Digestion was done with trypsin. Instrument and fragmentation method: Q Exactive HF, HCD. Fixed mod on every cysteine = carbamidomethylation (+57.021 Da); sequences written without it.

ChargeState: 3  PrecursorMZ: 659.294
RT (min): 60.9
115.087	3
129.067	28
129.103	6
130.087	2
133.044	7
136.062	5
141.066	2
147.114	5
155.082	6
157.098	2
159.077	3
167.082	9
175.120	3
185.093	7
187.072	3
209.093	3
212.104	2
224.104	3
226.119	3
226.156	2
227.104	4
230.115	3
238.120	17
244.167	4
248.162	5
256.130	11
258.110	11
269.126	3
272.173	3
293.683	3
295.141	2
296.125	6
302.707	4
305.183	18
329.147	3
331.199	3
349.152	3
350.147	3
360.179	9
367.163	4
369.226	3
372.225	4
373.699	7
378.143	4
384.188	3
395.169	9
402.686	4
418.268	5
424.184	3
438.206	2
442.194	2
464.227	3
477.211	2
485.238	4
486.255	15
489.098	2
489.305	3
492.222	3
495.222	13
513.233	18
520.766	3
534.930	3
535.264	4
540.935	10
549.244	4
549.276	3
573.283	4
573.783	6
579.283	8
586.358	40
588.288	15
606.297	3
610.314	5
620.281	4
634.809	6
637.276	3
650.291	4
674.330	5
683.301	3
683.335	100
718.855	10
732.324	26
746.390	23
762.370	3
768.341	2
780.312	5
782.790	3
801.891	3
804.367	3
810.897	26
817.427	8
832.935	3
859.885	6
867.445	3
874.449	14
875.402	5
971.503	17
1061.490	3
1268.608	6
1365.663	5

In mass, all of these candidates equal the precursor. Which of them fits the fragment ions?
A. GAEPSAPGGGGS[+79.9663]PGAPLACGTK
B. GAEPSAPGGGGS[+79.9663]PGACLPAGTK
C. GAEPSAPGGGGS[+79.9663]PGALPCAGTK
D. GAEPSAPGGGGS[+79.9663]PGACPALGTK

Pick D, GAEPSAPGGGGS[+79.9663]PGACPALGTK. Per candidate, the matched b and y ions number 15 for A, 17 for B, 15 for C and 19 for D.

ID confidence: near certain
Fragment annotation:
147.114	y1+
248.162	y2+
305.183	y3+
418.268	y4+
489.305	y5+
586.358	y6+
293.683	y6++
746.390	y7+
373.699	y7++
817.427	y8+
874.449	y9+
971.503	y10+
486.255	y10++
732.324	y16++
859.885	y19++
129.067	b2+
258.110	b3+
442.194	b5+
513.233	b6+
129.103	y1-H2O+
130.087	y1-NH3+
520.766	y11-H3PO4++
549.276	y12-H3PO4++
606.297	y14-H3PO4++
1268.608	y15-H3PO4+
634.809	y15-H3PO4++
1365.663	y16-H3PO4+
683.335	y16-H3PO4++
718.855	y17-H3PO4++
762.370	y18-H3PO4++
810.897	y19-H3PO4++
424.184	b5-H2O+
495.222	b6-H2O+
230.115	a3+
485.238	a6+
141.066	SA-H2O internal
155.082	PG internal
157.098	PS-CO internal
159.077	SA internal
167.082	PS-H2O internal
185.093	PS internal
209.093	EP-H2O internal
212.104	PGG internal
226.119	APG internal
227.104	EP internal
238.120	PSA-H2O internal
256.130	PSA internal
269.126	PGGG internal
133.044	Imm-C(cam)